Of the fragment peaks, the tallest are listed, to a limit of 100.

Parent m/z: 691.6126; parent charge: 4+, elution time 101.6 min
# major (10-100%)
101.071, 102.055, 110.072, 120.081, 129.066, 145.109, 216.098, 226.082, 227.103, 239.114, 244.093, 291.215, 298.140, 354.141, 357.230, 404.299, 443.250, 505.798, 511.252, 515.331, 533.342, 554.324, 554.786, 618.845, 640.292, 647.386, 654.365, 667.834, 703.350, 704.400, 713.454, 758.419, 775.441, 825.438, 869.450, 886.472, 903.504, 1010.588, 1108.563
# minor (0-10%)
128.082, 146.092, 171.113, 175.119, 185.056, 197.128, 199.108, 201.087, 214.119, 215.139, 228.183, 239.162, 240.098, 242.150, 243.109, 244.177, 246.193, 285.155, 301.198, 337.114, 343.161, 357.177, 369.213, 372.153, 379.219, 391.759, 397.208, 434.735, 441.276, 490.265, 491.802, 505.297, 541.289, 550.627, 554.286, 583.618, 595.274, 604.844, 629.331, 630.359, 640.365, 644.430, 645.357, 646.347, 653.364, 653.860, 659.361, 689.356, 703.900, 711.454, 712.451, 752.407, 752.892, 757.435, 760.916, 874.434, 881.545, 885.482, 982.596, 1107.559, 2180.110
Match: [+144.1021]-VQK[+144.1021]S[+79.9663]PAEPEAVNEIQQNELK[+144.1021]
Posterior probability: 99%
Modifications: an iTRAQ 4-plex tag on the N-terminus, an iTRAQ 4-plex tag on K3, phosphorylation on S4 and an iTRAQ 4-plex tag on K20
Elemental formula: C108[13C]9H196N30[15N]3O41P
Calculated monoisotopic mass: 2762.4217 Da
Precursor error: -0.2 ppm
Share of listed intensity explained: 84%
Bonds covered: 14 of 19
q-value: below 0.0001
Source protein: Phosphatidylinositide phosphatase SAC2 (Inpp5f, Q8CDA1)
Organism: Mus musculus
Precursor neutral mass: 2762.421 Da
Residues whose order the peaks leave open: Q2-K3, S4-A6, P8-E9, N12-E13
Explained peaks: 291.215: y(1); 654.365: b(10)-H3PO4(2+); 404.299: y(2); 298.140: int(PAE); 618.845: b(9)-H3PO4(2+); 1010.588: b(7)-H3PO4; 554.786: b(7)(2+); 505.798: b(7)-H3PO4(2+); 244.093: int(NE); 713.454: b(4)-H3PO4; 647.386: y(4); 102.055: imm(E); 703.350: b(10)(2+); 227.103: int(EP); 226.082: int(NE-H2O); 667.834: b(9)(2+); 101.071: imm(Q); 886.472: y(6)-NH3; 515.331: y(3)-H2O; 1108.563: b(7); 357.230: b(4)-H3PO4(2+); 145.109: whole tag; 533.342: y(3); 758.419: y(5)-NH3; 903.504: y(6); 511.252: int(PEAVN); 825.438: b(13)-H3PO4(2+); 775.441: y(5); 354.141: int(QNE-H2O); 554.324: b(8)-H3PO4(2+); 443.250: y(6)-H2O(2+); 704.400: b(11)-H3PO4(2+)+i; 640.292: int(PEAVNE); 216.098: int(NE-CO); 760.916: b(12)-H3PO4(2+); 703.900: b(11)-H3PO4(2+); 441.276: b(6)-H3PO4(2+); 214.119: int(VN); 595.274: int(PAEPEA); 397.208: int(PEAV); 630.359: y(4)-NH3; 490.265: b(6)(2+); 757.435: y(5)-H2O; 644.430: b(3); 242.150: int(IQ); 243.109: int(QN); 885.482: y(6)-H2O; 874.434: b(13)(2+); 199.108: int(EP-CO); 201.087: int(AE); 357.177: int(NEI); 244.177: b(1); 881.545: b(6)-H3PO4; 379.219: y(5)-H2O(2+); 285.155: int(AVN); 752.892: b(11)(2+); 343.161: int(VNE); 372.153: int(QNE); 171.113: int(AV)

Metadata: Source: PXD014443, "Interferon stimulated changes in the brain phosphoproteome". Organism of origin: Mus musculus. Proteolysis was carried out with trypsin. Spectra from Q Exactive.